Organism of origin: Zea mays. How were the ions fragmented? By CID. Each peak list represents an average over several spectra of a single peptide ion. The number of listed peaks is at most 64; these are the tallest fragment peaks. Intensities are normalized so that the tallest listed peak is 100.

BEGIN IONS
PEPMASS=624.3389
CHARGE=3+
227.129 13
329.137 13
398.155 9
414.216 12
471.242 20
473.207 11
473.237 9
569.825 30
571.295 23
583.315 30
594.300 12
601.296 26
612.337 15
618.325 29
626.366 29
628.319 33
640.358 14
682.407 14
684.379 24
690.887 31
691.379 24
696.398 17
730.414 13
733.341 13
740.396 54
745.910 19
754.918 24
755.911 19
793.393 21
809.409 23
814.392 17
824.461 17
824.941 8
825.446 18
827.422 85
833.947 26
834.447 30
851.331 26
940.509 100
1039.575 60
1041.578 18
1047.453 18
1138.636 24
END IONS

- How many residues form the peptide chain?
  Residues: 19.

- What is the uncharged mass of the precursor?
  Taking the proton mass 1.00728 off the m/z and then multiplying by 3 gives 1869.995 Da.

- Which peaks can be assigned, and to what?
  {"329.137": "int(AQE)", "414.216": "y9^2", "473.207": "b5-H2O", "569.825": "y12^2", "612.337": "y6", "618.325": "parent-H2O^3", "626.366": "y13^2", "690.887": "y14^2", "691.379": "y14^2 isotope", "733.341": "b7", "740.396": "y8", "745.910": "y15-H2O^2", "754.918": "y15^2", "809.409": "y9-H2O", "814.392": "b8-H2O", "824.941": "y17-H2O^2", "827.422": "y9", "833.947": "y17^2", "834.447": "y17^2 isotope", "940.509": "y10", "1039.575": "y11", "1138.636": "y12"}

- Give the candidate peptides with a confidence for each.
  GFSAQELVVLSGAHTIGGK, probability 99%

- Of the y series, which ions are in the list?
  y6, y8, y9, y10, y11, y12, y13, y14, y15 and y17.